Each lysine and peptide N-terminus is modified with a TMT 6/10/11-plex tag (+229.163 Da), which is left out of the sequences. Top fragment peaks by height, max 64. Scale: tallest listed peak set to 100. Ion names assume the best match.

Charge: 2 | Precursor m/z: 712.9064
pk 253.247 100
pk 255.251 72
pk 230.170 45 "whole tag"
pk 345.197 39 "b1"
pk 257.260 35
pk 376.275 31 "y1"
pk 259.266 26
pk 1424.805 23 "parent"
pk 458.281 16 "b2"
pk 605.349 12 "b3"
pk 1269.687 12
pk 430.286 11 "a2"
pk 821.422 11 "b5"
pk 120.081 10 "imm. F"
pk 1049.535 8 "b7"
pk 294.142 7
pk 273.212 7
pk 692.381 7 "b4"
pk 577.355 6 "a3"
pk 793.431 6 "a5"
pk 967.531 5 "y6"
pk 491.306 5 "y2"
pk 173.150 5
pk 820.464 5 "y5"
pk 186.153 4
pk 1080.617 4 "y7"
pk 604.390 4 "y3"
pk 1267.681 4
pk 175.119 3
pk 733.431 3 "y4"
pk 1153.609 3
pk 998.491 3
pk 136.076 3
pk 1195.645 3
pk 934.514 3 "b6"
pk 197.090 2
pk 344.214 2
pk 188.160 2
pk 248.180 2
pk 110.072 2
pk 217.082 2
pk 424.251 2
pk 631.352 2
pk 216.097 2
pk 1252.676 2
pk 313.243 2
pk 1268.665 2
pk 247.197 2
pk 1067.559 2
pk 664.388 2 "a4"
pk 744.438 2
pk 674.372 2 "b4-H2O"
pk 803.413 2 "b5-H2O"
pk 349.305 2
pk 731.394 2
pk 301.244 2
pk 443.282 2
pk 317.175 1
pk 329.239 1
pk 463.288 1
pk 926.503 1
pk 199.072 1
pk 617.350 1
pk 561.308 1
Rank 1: DLFSELDK
Confidence in the match: secure, 99%
PTMs: only the fixed ones; Formula: C59[13C]8H107N11[15N]2O20; Matched intensity: 44%; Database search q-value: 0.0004; From protein: Ubiquitin carboxyl-terminal hydrolase (KIW84_045938, A0A9D5AXF6); Protein's organism: Pisum sativum

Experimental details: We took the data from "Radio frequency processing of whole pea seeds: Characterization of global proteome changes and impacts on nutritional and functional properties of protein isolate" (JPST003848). Species sampled: Lathyrus oleraceus subsp. oleraceus. The sample: material: seed protein isolate. enzyme=trypsin. Acquired on Q Exactive.